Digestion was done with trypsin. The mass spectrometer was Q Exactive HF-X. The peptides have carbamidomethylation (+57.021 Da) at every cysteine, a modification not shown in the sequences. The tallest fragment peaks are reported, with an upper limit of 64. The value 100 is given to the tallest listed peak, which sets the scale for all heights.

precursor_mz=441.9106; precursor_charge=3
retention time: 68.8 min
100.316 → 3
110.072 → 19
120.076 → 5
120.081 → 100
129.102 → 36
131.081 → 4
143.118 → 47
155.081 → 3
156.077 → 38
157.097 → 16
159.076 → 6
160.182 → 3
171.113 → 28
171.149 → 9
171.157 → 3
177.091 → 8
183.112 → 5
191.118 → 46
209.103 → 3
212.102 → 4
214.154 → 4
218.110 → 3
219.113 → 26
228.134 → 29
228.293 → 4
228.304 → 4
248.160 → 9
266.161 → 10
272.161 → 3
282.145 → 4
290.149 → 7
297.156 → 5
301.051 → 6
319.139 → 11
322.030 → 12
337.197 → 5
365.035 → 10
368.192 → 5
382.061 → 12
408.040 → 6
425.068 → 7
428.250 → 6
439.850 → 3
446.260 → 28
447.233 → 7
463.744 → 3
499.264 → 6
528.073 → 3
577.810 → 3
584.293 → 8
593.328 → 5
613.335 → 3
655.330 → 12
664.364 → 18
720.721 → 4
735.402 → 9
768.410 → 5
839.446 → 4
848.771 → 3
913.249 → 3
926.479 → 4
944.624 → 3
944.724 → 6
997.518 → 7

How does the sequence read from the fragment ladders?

For the precursor at m/z 441.9106 in charge state 3+, the neutral mass is 1322.710 Da.

y ladder from the C-terminus, baseline water + proton = 19.018:
y1 156.077: +137.059 = H
y2 319.139: +163.062 = Y
y3 447.233: +128.094 = K
y4 584.293: +137.060 = H
y5 655.330: +71.037 = A
y6 768.410: +113.080 = L/I
y7 839.446: +71.036 = A
y8 926.479: +87.033 = S
y9 997.518: +71.039 = A
From the last y ion up to MH+: 326.20 = a gap, not read here

Stepping through the b ions from the N-terminus, beginning from a proton (1.007):
b2 171.113: +170.106 = a gap that may be A + V, or G + L/I (this step gives no order)
b3 228.134: +57.021 = G

b 228.134 plus y 997.518 differs from the neutral mass plus two protons by 99.07 = V

What the steps support is <170.106>GVASALAHKYH; they leave the rest open. Mass does not tell L from I, so L stands for either.

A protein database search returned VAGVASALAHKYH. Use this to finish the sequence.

170.106 Da is VA, whose residues add up to 170.106.
Total: 1322.710 Da calculated, 1322.710 Da from the precursor.

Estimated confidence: high, 99%
Fragment annotation: 110.07 -> imm(H), 143.12 -> a2, 156.08 -> y1, 171.11 -> b2, 228.13 -> b3, 272.16 -> int(SAL), 319.14 -> y2, 337.20 -> int(AHK), 447.23 -> y3, 463.74 -> y8^2, 499.26 -> y9^2, 584.29 -> y4, 655.33 -> y5, 768.41 -> y6, 839.45 -> y7, 926.48 -> y8, 997.52 -> y9